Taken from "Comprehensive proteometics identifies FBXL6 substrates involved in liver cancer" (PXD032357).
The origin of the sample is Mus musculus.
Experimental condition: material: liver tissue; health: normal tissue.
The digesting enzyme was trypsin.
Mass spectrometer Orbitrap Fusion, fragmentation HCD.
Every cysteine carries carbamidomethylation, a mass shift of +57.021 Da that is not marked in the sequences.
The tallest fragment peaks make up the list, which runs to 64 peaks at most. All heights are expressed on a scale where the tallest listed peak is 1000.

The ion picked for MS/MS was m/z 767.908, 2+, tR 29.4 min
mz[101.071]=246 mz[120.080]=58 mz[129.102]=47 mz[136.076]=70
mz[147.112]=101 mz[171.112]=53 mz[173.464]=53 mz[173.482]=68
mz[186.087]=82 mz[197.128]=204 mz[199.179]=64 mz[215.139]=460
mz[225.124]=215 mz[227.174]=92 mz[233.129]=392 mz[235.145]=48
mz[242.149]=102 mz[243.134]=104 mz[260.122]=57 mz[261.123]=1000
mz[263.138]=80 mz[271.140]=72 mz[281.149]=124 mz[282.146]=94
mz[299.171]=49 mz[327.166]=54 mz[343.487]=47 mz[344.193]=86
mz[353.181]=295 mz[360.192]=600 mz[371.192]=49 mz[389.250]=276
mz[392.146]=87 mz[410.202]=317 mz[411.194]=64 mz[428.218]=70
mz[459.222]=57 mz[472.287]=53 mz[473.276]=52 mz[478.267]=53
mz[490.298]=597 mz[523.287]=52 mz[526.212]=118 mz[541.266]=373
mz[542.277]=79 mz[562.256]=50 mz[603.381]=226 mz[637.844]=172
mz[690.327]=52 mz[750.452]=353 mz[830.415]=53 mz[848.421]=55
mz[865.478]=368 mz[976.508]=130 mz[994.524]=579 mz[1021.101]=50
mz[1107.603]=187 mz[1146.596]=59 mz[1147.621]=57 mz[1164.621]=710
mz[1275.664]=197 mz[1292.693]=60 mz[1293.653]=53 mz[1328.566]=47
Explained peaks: 147.112 -> y1 +K, 389.250 -> y2 +K(gg), 490.298 -> y3 +T, 603.381 -> y4 +I, 750.452 -> y5 +F, 865.478 -> y6 +D, 994.524 -> y7 +E, 1107.603 -> y8 +L, 1164.621 -> y9 +G, 1292.693 -> y10 +Q, 243.134 -> b2 +EL, 371.192 -> b3 +Q, 428.218 -> b4 +G, 129.102 -> y1-H2O, 472.287 -> y3-H2O, 473.276 -> y3-NH3, 976.508 -> y7-H2O, 1275.664 -> y10-NH3, 637.844 -> y10-H2O^2, 225.124 -> b2-H2O, 353.181 -> b3-H2O, 410.202 -> b4-H2O, 523.287 -> b5-H2O, 215.139 -> a2, 171.112 -> GL internal, 186.087 -> QG internal, 242.149 -> LQ internal, 299.171 -> LQG internal, 344.193 -> TK(gg) internal, 392.146 -> EDF internal, 101.071 -> Q immonium, 120.080 -> F immonium
What it could be:
1. ELQGLEDFITK(gg)K [99%]
Mods: a diglycine remnant of ubiquitin on K11
Elemental formula: C68H111N17O23
Calculated monoisotopic mass: 1533.8039 Da
Matched intensity: 60%
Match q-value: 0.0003